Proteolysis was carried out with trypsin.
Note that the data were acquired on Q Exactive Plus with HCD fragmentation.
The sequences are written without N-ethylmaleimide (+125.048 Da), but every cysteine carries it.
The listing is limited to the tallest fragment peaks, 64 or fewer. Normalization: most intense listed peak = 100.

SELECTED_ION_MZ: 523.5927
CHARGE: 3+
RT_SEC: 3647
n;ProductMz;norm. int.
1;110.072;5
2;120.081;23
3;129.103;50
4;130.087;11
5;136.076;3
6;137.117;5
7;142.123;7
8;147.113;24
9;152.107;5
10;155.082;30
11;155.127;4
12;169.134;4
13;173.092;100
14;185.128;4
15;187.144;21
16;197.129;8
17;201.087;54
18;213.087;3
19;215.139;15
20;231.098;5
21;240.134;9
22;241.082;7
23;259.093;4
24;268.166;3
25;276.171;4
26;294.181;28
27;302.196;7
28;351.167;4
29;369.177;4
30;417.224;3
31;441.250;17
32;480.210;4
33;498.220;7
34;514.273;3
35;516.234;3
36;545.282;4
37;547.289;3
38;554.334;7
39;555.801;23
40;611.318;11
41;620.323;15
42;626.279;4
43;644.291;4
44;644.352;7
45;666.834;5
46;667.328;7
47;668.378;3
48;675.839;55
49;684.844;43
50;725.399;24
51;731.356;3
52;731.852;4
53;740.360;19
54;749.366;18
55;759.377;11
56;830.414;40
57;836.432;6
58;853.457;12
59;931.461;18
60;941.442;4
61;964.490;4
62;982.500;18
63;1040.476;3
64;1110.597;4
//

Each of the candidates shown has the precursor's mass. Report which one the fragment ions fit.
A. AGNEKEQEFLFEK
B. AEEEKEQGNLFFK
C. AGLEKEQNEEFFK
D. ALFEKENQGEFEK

Selected: B, AEEEKEQGNLFFK.

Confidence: 99%
Identified fragments:
* 120.081 = F immonium
* 129.103 = y1-H2O
* 130.087 = y1-NH3
* 147.113 = y1
* 173.092 = a2
* 201.087 = b2
* 231.098 = int EE-CO
* 241.082 = int EE-H2O
* 259.093 = int EE
* 276.171 = y2-H2O
* 294.181 = y2
* 441.250 = y3
* 516.234 = int EEEK
* 547.289 = y9-NH3^2+
* 554.334 = y4
* 555.801 = y9^2+
* 611.318 = y10-H2O^2+
* 620.323 = y10^2+
* 668.378 = y5
* 675.839 = y11-H2O^2+
* 684.844 = y11^2+
* 725.399 = y6
* 740.360 = y12-H2O^2+
* 749.366 = y12^2+
* 836.432 = y7-NH3
* 853.457 = y7
* 964.490 = y8-H2O
* 982.500 = y8
* 1110.597 = y9